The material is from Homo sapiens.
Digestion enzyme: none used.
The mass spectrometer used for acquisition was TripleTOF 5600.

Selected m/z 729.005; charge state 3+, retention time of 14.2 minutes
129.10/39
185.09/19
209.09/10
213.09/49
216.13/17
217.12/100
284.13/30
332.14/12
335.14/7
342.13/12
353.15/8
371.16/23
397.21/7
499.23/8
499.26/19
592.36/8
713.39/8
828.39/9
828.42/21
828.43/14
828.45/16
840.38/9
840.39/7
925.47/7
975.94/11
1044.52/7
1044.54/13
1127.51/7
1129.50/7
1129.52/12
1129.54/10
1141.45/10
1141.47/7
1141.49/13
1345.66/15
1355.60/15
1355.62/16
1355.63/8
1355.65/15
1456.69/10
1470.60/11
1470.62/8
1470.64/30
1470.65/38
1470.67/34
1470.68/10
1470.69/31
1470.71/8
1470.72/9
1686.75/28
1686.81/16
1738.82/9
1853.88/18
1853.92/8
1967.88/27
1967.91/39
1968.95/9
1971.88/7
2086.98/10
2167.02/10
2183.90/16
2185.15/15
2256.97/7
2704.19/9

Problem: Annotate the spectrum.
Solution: a2 = 185.09, b2 = 213.09, y2 = 217.12, b3 = 284.13, y3 = 332.14, int PED = 342.13, b4-H2O = 353.15, b4 = 371.16, b5 = 499.26, b8 = 840.38, b17-H2O++ = 975.94, y9 = 1044.54, b10 = 1141.47, y11 = 1345.66, y14 = 1686.75, b15 = 1738.82, b16 = 1853.88

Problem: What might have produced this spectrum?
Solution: PDASKPEDWDERAKIDDPT (very high, 99%)

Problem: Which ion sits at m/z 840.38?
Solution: The peak at m/z 840.38 is the ion b8, which here means the first 8 residues (PDASKPED), charge 1+.

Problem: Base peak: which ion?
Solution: The annotation at m/z 217.12 is y2, which stands for the last 2 residues (PT), charge 1+.